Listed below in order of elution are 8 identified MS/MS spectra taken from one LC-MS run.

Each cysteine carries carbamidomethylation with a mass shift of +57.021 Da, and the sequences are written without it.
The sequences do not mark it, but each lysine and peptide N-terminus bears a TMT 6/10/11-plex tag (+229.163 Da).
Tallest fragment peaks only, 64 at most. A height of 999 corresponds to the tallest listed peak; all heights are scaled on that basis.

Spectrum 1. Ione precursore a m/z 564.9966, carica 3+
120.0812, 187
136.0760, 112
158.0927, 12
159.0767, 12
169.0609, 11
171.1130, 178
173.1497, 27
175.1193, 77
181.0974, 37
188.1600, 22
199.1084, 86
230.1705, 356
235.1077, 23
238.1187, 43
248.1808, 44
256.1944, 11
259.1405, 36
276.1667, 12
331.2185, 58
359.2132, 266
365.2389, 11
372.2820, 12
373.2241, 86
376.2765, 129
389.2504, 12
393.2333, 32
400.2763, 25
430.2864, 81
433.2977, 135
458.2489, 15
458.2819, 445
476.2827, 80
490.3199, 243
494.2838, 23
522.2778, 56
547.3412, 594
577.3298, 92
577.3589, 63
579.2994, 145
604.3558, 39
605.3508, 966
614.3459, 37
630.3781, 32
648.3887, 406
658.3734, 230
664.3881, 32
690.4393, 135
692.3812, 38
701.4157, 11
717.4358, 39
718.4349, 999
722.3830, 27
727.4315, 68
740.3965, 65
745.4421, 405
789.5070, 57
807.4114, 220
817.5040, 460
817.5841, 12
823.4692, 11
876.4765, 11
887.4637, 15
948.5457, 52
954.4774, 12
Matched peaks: y1 = 376.2765 | y2 = 433.2977 | y3 = 490.3199 | y4 = 547.3412 | y5 = 648.3887 | y6 = 745.4421 | y6++ = 373.2241 | y7 = 876.4765 | b1 = 359.2132 | b2 = 458.2819 | b3 = 605.3508 | b4 = 718.4349 | b5 = 817.5040 | b6 = 948.5457 | y5-H2O = 630.3781 | y6-H2O = 727.4315 | a1 = 331.2185 | a2 = 430.2864 | a3 = 577.3589 | a4 = 690.4393 | a5 = 789.5070 | int. TG = 159.0767 | int. PT-CO = 171.1130 | int. PT-H2O = 181.0974 | int. PT = 199.1084 | imm(F) = 120.0812 | tag ion = 230.1705
Matches:
1. EVFLVMPTGGGK (99%)

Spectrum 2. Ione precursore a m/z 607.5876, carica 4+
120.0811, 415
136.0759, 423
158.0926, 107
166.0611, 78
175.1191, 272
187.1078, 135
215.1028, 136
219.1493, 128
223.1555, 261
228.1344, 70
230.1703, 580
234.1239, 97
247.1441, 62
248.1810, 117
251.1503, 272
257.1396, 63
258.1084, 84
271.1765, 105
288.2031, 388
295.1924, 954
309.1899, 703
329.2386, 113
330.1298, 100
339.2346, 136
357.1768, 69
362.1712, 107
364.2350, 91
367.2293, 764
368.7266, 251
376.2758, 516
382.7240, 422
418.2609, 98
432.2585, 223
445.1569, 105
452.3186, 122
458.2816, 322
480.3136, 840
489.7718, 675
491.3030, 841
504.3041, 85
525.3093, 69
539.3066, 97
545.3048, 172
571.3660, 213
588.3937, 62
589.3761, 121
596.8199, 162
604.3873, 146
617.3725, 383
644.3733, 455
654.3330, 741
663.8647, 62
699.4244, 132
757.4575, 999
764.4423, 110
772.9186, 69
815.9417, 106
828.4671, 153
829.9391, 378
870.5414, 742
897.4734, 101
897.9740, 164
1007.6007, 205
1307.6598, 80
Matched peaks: y1 = 175.1191 | y2 = 288.2031 | y4 = 545.3048 | y5 = 644.3733 | y6 = 757.4575 | y7 = 870.5414 | y8 = 1007.6007 | y8++ = 504.3041 | b1 = 367.2293 | b2 = 480.3136 | b3 = 617.3725 | b3++ = 309.1899 | b4 = 764.4423 | b4++ = 382.7240 | b5++ = 432.2585 | b6++ = 489.7718 | b7++ = 539.3066 | b8++ = 596.8199 | b9 = 1307.6598 | b9++ = 654.3330 | y1-NH3 = 158.0926 | y2-NH3 = 271.1765 | y15-NH3++ = 897.4734 | a1 = 339.2346 | a2 = 452.3186 | a3 = 589.3761 | int. VD-CO = 187.1078 | int. VD = 215.1028 | int. FV-CO = 219.1493 | int. LH-CO = 223.1555 | int. VQ = 228.1344 | int. FV = 247.1441 | int. LH = 251.1503 | int. QE = 258.1084 | int. DVD = 330.1298 | int. VQE = 357.1768 | int. FVD = 362.1712 | int. LHI = 364.2350 | int. DVDD = 445.1569 | imm(F) = 120.0811 | tag ion = 230.1703 | y15-NH3++ 13C = 897.9740
Matches:
1. HLHFVDVDDLHIIVQELR (99%)

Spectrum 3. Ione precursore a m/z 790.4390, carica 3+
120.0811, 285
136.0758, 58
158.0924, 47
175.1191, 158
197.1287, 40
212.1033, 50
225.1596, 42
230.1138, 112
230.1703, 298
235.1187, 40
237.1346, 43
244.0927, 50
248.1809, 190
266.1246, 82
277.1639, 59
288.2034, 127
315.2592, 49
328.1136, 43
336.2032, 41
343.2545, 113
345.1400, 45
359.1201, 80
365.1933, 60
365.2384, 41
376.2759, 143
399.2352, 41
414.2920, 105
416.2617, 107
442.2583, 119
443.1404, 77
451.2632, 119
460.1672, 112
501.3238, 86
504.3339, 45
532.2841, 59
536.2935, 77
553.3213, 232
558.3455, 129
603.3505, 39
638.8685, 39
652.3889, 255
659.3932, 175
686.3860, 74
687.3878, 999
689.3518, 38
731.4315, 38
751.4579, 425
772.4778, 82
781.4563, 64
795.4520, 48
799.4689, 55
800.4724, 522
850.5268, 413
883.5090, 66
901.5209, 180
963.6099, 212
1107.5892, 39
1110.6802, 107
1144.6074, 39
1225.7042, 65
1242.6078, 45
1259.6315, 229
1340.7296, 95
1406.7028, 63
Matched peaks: y1 = 175.1191 | y2 = 288.2034 | y3 = 416.2617 | y4 = 553.3213 | y4++ = 277.1639 | y5 = 652.3889 | y6 = 751.4579 | y7 = 850.5268 | y8 = 963.6099 | y9 = 1110.6802 | y10 = 1225.7042 | y11 = 1340.7296 | b1 = 343.2545 | b2 = 414.2920 | b3 = 501.3238 | b4 = 558.3455 | b5 = 687.3878 | b6 = 800.4724 | b7 = 901.5209 | b9 = 1144.6074 | b10 = 1259.6315 | b11 = 1406.7028 | y1-NH3 = 158.0924 | y3-NH3 = 399.2352 | y4-NH3 = 536.2935 | b7-H2O = 883.5090 | b10-NH3 = 1242.6078 | a1 = 315.2592 | a5 = 659.3932 | a6 = 772.4778 | int. TQ-H2O = 212.1033 | int. TQ = 230.1138 | int. VH = 237.1346 | int. QD = 244.0927 | int. HQ = 266.1246 | int. VVH = 336.2032 | int. TQD = 345.1400 | int. QDD = 359.1201 | int. VHQ = 365.1933 | int. TQDD = 460.1672 | imm(F) = 120.0811 | tag ion = 230.1703
Matches:
1. LASGEITQDDFLVVVHQIR (99%)

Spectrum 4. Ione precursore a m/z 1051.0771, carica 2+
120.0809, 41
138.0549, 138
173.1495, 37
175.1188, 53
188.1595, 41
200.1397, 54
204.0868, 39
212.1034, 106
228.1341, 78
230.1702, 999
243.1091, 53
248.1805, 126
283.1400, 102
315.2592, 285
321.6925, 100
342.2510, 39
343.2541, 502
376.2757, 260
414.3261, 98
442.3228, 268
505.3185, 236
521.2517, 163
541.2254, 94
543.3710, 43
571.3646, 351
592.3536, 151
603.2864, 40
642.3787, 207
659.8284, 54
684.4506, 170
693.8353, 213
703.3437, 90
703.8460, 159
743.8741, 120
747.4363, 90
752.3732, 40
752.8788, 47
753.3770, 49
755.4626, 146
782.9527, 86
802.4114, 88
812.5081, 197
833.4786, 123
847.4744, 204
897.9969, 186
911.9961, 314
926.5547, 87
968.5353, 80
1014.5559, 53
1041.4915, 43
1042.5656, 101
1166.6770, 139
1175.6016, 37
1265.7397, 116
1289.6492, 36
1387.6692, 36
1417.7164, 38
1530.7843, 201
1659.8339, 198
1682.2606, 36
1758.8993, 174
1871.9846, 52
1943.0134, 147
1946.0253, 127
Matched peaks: y10 = 1175.6016 | y11 = 1289.6492 | y12 = 1417.7164 | y13 = 1530.7843 | y14 = 1659.8339 | y15 = 1758.8993 | b1 = 343.2541 | b2 = 442.3228 | b3 = 571.3646 | b4 = 684.4506 | b5 = 812.5081 | b6 = 926.5547 | b8++ = 592.3536 | b11++ = 747.4363 | b12++ = 782.9527 | b13++ = 847.4744 | b14++ = 911.9961 | b15++ = 968.5353 | b8-NH3 = 1166.6770 | b9-NH3 = 1265.7397 | a1 = 315.2592 | a2 = 414.3261 | a3 = 543.3710 | parent-NH3++ = 1042.5656 | int. PN = 212.1034 | int. QN = 243.1091 | int. PNA = 283.1400 | int. PNAEE = 541.2254 | imm(F) = 120.0809 | tag ion = 230.1702
Matches:
1. LVELQNTRVPNAEEIF (99%)

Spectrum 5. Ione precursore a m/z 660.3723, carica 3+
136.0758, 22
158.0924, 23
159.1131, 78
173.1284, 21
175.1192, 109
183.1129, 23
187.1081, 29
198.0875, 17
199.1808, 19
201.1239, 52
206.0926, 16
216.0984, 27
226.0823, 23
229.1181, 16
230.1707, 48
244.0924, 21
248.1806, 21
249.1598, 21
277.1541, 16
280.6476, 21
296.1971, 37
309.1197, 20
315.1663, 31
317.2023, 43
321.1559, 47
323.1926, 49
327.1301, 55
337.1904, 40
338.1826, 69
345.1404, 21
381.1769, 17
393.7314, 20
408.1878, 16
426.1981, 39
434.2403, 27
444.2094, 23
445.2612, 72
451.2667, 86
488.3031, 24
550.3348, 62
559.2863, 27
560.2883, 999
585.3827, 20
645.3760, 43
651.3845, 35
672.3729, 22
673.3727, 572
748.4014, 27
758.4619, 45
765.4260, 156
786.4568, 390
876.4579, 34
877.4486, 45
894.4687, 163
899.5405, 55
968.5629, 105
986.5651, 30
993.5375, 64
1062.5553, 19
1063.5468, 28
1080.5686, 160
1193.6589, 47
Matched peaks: y1 = 175.1192 | y2 = 338.1826 | y3 = 451.2667 | y4 = 550.3348 | y5 = 651.3845 | y6 = 765.4260 | y7 = 894.4687 | y8 = 993.5375 | y9 = 1080.5686 | y10 = 1193.6589 | b1 = 317.2023 | b2 = 445.2612 | b3 = 560.2883 | b4 = 673.3727 | b5 = 786.4568 | b6 = 899.5405 | b7 = 986.5651 | y1-NH3 = 158.0924 | y2-NH3 = 321.1559 | y3-NH3 = 434.2403 | y6-NH3 = 748.4014 | y7-H2O = 876.4579 | y7-NH3 = 877.4486 | y9-H2O = 1062.5553 | y9-NH3 = 1063.5468 | b7-H2O = 968.5629 | a4 = 645.3760 | a5 = 758.4619 | int. SV-CO = 159.1131 | int. LS-CO = 173.1284 | int. LS-H2O = 183.1129 | int. SV = 187.1081 | int. NT-H2O = 198.0875 | int. LS = 201.1239 | int. NT = 216.0984 | int. DI = 229.1181 | int. QD = 244.0924 | int. IY-CO = 249.1598 | int. IY = 277.1541 | int. NTV = 315.1663 | int. ENT-H2O = 327.1301 | int. ENT = 345.1404 | int. VENT = 444.2094 | imm(Y) = 136.0758 | tag ion = 230.1707
Matches:
1. SQDILLSVENTVIYR (99%)

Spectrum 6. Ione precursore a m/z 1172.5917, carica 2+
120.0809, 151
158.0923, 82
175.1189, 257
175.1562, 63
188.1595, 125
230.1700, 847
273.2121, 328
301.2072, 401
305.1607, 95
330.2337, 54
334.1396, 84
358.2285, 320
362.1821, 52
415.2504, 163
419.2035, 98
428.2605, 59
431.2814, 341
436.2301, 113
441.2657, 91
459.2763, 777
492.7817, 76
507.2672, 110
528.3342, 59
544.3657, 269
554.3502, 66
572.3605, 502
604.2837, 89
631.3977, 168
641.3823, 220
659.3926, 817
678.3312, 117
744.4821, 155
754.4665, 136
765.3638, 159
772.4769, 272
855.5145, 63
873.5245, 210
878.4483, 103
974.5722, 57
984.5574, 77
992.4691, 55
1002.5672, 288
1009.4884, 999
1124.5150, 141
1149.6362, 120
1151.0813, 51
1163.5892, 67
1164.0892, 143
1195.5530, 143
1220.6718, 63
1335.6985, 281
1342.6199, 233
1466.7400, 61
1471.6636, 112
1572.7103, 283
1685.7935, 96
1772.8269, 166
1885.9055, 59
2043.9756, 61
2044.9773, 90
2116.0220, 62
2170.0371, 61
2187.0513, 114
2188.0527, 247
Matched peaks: y1 = 175.1189 | y4 = 436.2301 | y5 = 507.2672 | y7 = 678.3312 | y8 = 765.3638 | y9 = 878.4483 | y10 = 1009.4884 | y11 = 1124.5150 | y12 = 1195.5530 | y13 = 1342.6199 | y14 = 1471.6636 | y15 = 1572.7103 | y16 = 1685.7935 | y17 = 1772.8269 | y18 = 1885.9055 | y20 = 2043.9756 | b1 = 301.2072 | b2 = 358.2285 | b3 = 459.2763 | b4 = 572.3605 | b5 = 659.3926 | b6 = 772.4769 | b7 = 873.5245 | b8 = 1002.5672 | b9 = 1149.6362 | b10 = 1220.6718 | b11 = 1335.6985 | b12 = 1466.7400 | y1-NH3 = 158.0923 | y2-NH3 = 305.1607 | y3-NH3 = 362.1821 | y4-NH3 = 419.2035 | y6-NH3 = 604.2837 | y10-NH3 = 992.4691 | b3-H2O = 441.2657 | b4-H2O = 554.3502 | b5-H2O = 641.3823 | b6-H2O = 754.4665 | b7-H2O = 855.5145 | b8-H2O = 984.5574 | a1 = 273.2121 | a2 = 330.2337 | a3 = 431.2814 | a4 = 544.3657 | a5 = 631.3977 | a6 = 744.4821 | a8 = 974.5722 | parent-H2O++ = 1163.5892 | parent-NH3++ = 1164.0892 | int. FAD = 334.1396 | imm(F) = 120.0809 | tag ion = 230.1700 | y20 13C = 2044.9773
Matches:
1. AGTLSITEFADMLSGNAGGFR (99%)

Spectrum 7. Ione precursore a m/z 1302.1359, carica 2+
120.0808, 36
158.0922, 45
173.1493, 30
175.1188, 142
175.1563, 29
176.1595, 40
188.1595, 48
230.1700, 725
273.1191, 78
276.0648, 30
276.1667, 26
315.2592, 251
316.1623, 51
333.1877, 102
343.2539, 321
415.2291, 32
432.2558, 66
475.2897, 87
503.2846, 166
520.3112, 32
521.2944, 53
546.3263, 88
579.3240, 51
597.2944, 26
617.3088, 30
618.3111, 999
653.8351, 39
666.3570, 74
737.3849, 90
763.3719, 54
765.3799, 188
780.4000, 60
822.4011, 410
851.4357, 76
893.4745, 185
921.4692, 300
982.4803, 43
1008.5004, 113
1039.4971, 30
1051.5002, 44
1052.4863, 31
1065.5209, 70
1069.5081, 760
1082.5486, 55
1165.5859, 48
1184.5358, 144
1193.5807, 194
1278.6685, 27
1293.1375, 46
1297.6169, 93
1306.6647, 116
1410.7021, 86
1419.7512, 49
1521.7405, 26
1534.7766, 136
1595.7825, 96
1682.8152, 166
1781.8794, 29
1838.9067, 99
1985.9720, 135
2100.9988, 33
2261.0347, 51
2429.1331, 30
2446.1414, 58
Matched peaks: y1 = 175.1188 | y2 = 276.1667 | y3 = 333.1877 | y4 = 432.2558 | y5 = 579.3240 | y6 = 666.3570 | y7 = 780.4000 | y8 = 851.4357 | y9 = 982.4803 | y10 = 1069.5081 | y11 = 1184.5358 | y12 = 1297.6169 | y13 = 1410.7021 | y15 = 1595.7825 | y16 = 1682.8152 | y17 = 1781.8794 | y18 = 1838.9067 | y19 = 1985.9720 | y20 = 2100.9988 | y21 = 2261.0347 | b1 = 343.2539 | b2 = 503.2846 | b3 = 618.3111 | b4 = 765.3799 | b5 = 822.4011 | b6 = 921.4692 | b7 = 1008.5004 | b8 = 1065.5209 | b9 = 1193.5807 | b10 = 1306.6647 | b11 = 1419.7512 | b12 = 1534.7766 | y1-NH3 = 158.0922 | y3-NH3 = 316.1623 | y4-NH3 = 415.2291 | y7-NH3 = 763.3719 | y10-H2O = 1051.5002 | y10-NH3 = 1052.4863 | y14-NH3 = 1521.7405 | a1 = 315.2592 | a2 = 475.2897 | a4 = 737.3849 | a6 = 893.4745 | a9 = 1165.5859 | a10 = 1278.6685 | parent-H2O++ = 1293.1375 | int. SGQ = 273.1191 | int. CD = 276.0648 | imm(F) = 120.0808 | tag ion = 230.1700
Matches:
1. LCDFGVSGQLIDSMANSFVGTR (90%)

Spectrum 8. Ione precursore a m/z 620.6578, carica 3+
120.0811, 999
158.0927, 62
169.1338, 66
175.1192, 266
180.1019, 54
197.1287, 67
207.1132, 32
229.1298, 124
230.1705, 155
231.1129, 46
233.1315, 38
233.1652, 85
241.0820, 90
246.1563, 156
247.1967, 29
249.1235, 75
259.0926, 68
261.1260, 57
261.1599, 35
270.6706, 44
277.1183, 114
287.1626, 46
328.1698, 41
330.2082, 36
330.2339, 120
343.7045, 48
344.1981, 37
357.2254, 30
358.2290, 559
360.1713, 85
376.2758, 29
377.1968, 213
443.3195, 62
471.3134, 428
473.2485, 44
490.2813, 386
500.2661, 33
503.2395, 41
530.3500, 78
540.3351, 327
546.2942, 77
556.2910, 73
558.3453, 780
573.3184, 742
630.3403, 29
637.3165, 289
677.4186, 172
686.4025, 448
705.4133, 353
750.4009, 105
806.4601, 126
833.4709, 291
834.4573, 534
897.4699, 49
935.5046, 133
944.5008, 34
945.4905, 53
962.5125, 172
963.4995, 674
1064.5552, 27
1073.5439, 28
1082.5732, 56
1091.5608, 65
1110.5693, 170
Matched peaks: y1 = 175.1192 | y2 = 246.1563 | y3 = 377.1968 | y4 = 490.2813 | y5 = 637.3165 | y6 = 750.4009 | y7 = 897.4699 | b1 = 358.2290 | b2 = 471.3134 | b3 = 558.3453 | b4 = 705.4133 | b5 = 834.4573 | b6 = 963.4995 | b7 = 1110.5693 | y1-NH3 = 158.0927 | y2-NH3 = 229.1298 | y3-NH3 = 360.1713 | y5-CH4SO = 573.3184 | y6-CH4SO = 686.4025 | y7-CH4SO = 833.4709 | y8-CH4SO = 962.5125 | y9-CH4SO = 1091.5608 | b3-H2O = 540.3351 | b6-H2O = 945.4905 | a1 = 330.2339 | a2 = 443.3195 | a3 = 530.3500 | a4 = 677.4186 | a5 = 806.4601 | a6 = 935.5046 | a7 = 1082.5732 | int. IM[Oxidation]-CO = 233.1315 | int. FI-CO = 233.1652 | int. EE-H2O = 241.0820 | int. FE-CO = 249.1235 | int. EE = 259.0926 | int. IM[Oxidation] = 261.1260 | int. FI = 261.1599 | int. FE = 277.1183 | imm(F) = 120.0811 | tag ion = 230.1705
Matches:
1. QLSFEEFIM[Oxidation]LMAR (99%)

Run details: organism=Homo sapiens. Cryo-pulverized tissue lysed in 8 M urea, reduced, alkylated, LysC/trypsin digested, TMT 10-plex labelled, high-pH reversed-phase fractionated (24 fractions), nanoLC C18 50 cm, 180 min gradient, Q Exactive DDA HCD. Sample conditions: material: lung tissue; clinical group: never-smoker lung adenocarcinoma without EGFR or ALK alteration; extract: tryptic peptides, high-pH reversed-phase fraction, global proteome; fraction: 18. Peptides were produced with trypsin as the protease. The instrument was Q Exactive, and the fragmentation method was HCD.